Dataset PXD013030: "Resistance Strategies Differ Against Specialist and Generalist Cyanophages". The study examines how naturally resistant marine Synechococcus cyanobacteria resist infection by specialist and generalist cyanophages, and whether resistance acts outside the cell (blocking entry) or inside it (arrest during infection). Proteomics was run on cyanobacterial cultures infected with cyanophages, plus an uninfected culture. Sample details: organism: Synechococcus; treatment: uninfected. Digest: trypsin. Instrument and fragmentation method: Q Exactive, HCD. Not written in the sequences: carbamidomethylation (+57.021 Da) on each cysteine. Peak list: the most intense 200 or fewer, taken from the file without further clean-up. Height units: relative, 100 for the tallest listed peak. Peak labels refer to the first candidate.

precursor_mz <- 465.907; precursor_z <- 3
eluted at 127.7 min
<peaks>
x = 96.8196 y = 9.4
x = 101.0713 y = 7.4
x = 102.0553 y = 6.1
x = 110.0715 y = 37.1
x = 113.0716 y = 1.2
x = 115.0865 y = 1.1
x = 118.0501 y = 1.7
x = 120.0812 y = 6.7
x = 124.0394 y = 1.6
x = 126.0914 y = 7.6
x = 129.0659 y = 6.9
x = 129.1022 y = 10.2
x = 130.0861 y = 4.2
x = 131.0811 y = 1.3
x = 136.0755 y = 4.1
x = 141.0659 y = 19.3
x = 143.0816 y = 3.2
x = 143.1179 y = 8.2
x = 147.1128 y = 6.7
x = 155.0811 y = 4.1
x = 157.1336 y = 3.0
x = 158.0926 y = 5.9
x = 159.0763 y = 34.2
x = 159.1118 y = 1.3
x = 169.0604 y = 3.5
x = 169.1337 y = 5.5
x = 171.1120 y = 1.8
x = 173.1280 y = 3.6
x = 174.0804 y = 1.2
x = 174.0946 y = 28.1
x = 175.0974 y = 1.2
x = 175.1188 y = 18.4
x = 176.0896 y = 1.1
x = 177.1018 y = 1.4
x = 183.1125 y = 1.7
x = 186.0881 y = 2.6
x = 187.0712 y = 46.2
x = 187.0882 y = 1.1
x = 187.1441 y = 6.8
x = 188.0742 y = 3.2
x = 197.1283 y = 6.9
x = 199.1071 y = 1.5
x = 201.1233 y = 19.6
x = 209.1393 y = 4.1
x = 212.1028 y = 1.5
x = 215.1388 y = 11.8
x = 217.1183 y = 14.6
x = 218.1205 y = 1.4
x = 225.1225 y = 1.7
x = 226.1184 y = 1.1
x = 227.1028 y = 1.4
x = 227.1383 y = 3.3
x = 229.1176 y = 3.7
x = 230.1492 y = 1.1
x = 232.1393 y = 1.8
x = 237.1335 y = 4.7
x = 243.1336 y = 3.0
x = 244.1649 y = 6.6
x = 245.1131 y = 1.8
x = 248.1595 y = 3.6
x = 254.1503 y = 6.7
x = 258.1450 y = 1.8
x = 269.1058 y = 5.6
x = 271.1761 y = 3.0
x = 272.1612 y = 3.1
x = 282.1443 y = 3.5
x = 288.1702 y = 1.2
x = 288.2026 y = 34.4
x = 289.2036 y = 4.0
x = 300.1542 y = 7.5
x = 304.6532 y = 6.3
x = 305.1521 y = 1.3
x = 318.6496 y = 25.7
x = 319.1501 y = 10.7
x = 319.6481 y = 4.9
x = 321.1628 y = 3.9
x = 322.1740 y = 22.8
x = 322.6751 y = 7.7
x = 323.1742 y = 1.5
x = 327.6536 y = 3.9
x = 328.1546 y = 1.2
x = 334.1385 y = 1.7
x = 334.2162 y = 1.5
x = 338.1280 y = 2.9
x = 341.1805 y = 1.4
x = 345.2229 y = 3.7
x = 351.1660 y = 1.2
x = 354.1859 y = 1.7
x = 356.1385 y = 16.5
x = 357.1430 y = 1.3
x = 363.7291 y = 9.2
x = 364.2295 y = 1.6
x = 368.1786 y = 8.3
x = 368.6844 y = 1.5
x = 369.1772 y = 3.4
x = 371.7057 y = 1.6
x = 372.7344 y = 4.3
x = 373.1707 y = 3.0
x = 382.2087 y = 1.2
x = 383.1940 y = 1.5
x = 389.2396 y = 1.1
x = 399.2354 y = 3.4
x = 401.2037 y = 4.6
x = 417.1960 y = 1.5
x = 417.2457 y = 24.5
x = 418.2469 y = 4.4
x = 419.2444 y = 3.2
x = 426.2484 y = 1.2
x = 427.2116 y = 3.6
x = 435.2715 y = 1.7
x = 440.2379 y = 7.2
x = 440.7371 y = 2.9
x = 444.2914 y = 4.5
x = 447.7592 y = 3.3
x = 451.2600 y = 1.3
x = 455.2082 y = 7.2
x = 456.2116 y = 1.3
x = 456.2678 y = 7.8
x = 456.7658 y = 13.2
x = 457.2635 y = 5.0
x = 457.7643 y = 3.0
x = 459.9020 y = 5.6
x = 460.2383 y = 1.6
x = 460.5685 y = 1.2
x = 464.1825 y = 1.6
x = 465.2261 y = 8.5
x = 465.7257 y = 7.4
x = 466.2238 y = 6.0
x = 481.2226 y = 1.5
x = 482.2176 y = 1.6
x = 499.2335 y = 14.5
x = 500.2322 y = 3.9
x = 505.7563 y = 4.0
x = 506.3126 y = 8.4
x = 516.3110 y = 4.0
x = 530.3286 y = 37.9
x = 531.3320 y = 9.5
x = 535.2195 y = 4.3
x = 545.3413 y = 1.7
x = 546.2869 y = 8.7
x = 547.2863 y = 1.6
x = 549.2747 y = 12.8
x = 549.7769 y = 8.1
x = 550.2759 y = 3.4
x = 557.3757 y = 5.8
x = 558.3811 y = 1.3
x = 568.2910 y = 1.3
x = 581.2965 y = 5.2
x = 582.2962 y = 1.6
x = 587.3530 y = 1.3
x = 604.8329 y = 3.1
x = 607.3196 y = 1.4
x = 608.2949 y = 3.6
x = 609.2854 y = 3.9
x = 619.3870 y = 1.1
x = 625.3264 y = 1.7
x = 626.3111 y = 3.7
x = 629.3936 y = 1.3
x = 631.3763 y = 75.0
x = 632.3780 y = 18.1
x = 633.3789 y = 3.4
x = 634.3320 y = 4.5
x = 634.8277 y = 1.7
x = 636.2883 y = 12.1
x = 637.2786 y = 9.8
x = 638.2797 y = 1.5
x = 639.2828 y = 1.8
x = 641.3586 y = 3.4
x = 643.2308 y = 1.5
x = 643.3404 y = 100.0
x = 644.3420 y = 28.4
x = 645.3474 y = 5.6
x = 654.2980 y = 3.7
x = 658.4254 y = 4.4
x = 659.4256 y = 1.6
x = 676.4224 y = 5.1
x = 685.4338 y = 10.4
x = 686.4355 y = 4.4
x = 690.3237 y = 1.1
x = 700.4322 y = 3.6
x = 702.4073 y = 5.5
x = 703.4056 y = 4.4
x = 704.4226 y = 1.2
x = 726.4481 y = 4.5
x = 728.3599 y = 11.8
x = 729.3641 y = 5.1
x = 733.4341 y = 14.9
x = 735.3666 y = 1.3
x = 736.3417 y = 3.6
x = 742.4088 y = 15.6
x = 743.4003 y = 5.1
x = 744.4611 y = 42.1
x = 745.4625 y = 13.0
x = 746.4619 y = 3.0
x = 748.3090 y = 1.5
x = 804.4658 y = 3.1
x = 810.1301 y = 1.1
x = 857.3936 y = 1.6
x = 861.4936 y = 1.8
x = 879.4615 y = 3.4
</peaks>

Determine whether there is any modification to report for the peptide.
No, none.

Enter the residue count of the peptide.
12 residues.

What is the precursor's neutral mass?
Subtract 1.00728 from the m/z and multiply the result by 3: 1394.699 Da.

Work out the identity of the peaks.
643.3404: y5
110.0715: imm(H)
288.2026: y2
644.3420: y5 isotope
318.6496: b6-H2O²⁺
417.2457: y3
322.1740: y5²⁺
175.1188: y1
356.1385: SMH internal
742.4088: y6
499.2335: b5-H2O
549.2747: y9²⁺
636.2883: b6-H2O
319.1501: b6-H2O²⁺ isotope
637.2786: b6-NH3
546.2869: y4
465.2261: MHVP internal
549.7769: y9²⁺ isotope
322.6751: y5²⁺ isotope
101.0713: a1
455.2082: SMHV internal
440.2379: y7²⁺
102.0553: imm(E)
158.0926: a2
645.3474: y5 2nd isotope
459.9020: precursor-H2O³⁺
634.3320: y11²⁺
418.2469: y3 isotope
505.7563: y8²⁺
289.2036: y2 isotope
327.6536: b6²⁺
500.2322: b5-H2O isotope
626.3111: y5-NH3
654.2980: b6
736.3417: b7-NH3
282.1443: b3-NH3
169.0604: b2-NH3
550.2759: y9²⁺ 2nd isotope
879.4615: y7
399.2354: y3-H2O
369.1772: b4-NH3
271.1761: a3
440.7371: y7²⁺ isotope
338.1280: SMH-H2O internal
186.0881: b2
258.1450: GLS internal
625.3264: y5-H2O
634.8277: y11²⁺ isotope
460.2383: precursor-H2O³⁺ isotope
547.2863: y4 isotope
371.7057: y6²⁺
638.2797: b6-NH3 isotope
323.1742: y5²⁺ 2nd isotope
735.3666: b7-H2O
456.2116: SMHV internal isotope
357.1430: SMH internal isotope
328.1546: b6²⁺ isotope
460.5685: precursor-H2O³⁺ 2nd isotope

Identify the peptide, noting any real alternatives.
1. QGLSMHVPEELR | 99%

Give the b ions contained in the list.
b2 and b6.

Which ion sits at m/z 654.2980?
The peak at m/z 654.2980 comes from b6, that is, the first 6 residues (QGLSMH), charge 1+.

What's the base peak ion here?
m/z 643.3404 is labelled y5, which refers to the last 5 residues (PEELR), charge 1+.